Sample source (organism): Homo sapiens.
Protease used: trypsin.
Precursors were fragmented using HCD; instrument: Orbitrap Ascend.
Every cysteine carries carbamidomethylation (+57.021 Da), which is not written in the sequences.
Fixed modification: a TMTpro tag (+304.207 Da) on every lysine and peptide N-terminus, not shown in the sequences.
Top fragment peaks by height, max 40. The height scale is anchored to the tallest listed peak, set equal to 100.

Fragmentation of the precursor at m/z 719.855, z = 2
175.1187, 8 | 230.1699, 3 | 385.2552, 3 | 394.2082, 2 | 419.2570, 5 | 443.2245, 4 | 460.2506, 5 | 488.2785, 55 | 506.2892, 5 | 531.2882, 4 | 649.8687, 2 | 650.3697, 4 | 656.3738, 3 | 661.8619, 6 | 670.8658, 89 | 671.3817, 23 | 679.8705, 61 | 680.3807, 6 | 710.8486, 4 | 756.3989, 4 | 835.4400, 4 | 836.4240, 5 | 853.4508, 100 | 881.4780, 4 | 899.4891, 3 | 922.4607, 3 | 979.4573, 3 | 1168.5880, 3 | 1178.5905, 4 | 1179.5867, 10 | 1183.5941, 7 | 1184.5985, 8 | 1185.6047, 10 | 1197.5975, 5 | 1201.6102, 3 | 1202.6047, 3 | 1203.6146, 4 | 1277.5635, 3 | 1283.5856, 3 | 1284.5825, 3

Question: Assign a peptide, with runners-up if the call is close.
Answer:
  NS[+79.9663]PPQAPSTR (confidence 99%)

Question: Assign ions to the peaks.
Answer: y(1) = 175.12; internal PPQA = 394.21; b(1) = 419.26; y(4)-NH3 = 443.22; y(4) = 460.25; b(2)-H3PO4 = 488.28; y(5) = 531.29; precursor-H3PO4++ = 670.87; precursor-H2O++ = 710.85; y(7) = 756.40; y(8)-H2O = 835.44; y(8)-NH3 = 836.42; y(8) = 853.45; b(6)-H3PO4 = 881.48; b(6) = 979.46

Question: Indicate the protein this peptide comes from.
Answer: Serine/threonine-protein kinase 11-interacting protein (STK11IP, Q8N1F8), residues 760 to 769.